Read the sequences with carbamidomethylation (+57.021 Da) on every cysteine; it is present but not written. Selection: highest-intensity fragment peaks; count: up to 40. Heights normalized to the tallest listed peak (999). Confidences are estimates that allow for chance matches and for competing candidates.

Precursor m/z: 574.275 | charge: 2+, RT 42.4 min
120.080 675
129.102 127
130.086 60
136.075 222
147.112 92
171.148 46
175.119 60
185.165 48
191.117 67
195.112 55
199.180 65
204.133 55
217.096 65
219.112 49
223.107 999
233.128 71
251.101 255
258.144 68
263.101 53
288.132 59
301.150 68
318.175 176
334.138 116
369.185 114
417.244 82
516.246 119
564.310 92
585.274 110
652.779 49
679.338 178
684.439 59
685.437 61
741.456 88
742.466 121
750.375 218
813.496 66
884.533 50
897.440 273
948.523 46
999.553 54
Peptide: SYFADFVNGK
Est. probability: 99%
Modifications: none | Calculated mass: 1146.5346 Da | Explained intensity: 72% | Protein: Zinc metalloproteinase nas-34 (hch-1, Q21059) | Residues: 21-30 | Residues the ladder does not order: S1-Y2
Interpreted peaks:
120.080 Imm-F
129.102 y1-H2O
130.086 y1-NH3
136.075 Imm-Y
147.112 y1
191.117 internal-FA-CO
204.133 y2
219.112 internal-FA
223.107 a2
251.101 b2
263.101 internal-DF
301.150 y3-NH3
318.175 y3
334.138 internal-FAD
417.244 y4
564.310 y5
679.338 y6
750.375 y7
897.440 y8

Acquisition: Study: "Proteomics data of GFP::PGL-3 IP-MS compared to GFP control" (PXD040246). Sample organism: Caenorhabditis elegans. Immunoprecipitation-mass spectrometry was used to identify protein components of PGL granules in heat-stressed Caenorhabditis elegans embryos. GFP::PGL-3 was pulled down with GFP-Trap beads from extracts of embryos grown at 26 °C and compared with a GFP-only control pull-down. Embryo extracts incubated with GFP-Trap beads, washed, boiled in SDS buffer, SDS-PAGE and in-gel digestion; nanoLC (C18, 73-min gradient) on Orbitrap Exploris 480 with FAIMS Pro (CV -45/-65), DDA, label-free quantification. Experimental condition: material: embryos; treatment: heat stress (26 °C); extract: GFP-Trap immunoprecipitation. The peptides come from proteins digested with trypsin. Fragmentation was carried out by HCD, with Orbitrap Exploris 480 as the instrument.